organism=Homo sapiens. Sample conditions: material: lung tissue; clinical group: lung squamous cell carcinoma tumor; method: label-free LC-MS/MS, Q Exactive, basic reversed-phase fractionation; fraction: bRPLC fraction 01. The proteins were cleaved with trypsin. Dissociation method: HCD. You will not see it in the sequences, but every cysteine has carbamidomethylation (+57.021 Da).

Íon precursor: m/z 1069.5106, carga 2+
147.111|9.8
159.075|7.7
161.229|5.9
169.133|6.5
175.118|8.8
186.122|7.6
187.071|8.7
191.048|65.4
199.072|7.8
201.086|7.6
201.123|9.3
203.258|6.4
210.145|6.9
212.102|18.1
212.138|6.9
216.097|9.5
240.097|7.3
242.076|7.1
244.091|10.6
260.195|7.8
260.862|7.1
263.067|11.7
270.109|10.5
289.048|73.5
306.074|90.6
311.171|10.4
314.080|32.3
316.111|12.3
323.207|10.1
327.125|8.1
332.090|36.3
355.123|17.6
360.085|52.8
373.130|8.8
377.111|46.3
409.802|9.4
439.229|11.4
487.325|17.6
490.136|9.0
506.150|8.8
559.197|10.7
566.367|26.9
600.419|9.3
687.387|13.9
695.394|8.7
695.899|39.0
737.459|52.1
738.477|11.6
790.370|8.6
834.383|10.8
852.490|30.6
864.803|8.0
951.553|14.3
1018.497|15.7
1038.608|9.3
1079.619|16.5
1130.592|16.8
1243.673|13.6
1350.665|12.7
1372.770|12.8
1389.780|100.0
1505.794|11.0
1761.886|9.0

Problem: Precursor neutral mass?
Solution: 2137.007 Da, where the mass equals 2 times (m/z − 1.00728).

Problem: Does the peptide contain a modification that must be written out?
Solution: Yes: carbamylation on the N-terminus and oxidation on M1.

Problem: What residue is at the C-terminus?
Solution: Lysine (K).

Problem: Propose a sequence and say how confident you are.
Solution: [Carbamyl]-M[Oxidation]DAEQDPNVQVDHLNLLK - 0.99

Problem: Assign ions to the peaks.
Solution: 147.11 -> y1, 159.08 -> internal DA-CO, 187.07 -> internal DA, 191.05 -> b1, 201.09 -> internal AE, 212.10 -> internal PN, 216.10 -> internal QD-CO, 242.08 -> b2-CH4SO, 244.09 -> internal QD, 260.20 -> y2, 306.07 -> b2, 311.17 -> internal PNV, 316.11 -> internal DAE, 377.11 -> b3, 439.23 -> internal PNVQ, 487.33 -> y4, 506.15 -> b4, 600.42 -> y5, 695.39 -> y12 2+, 737.46 -> y6, 852.49 -> y7, 951.55 -> y8, 1079.62 -> y9, 1372.77 -> y12-NH3, 1389.78 -> y12, 1761.89 -> y15

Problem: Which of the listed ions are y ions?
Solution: y1, y2, y4, y5, y6, y7, y8, y9, y12 and y15.

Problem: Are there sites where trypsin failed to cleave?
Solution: None were missed.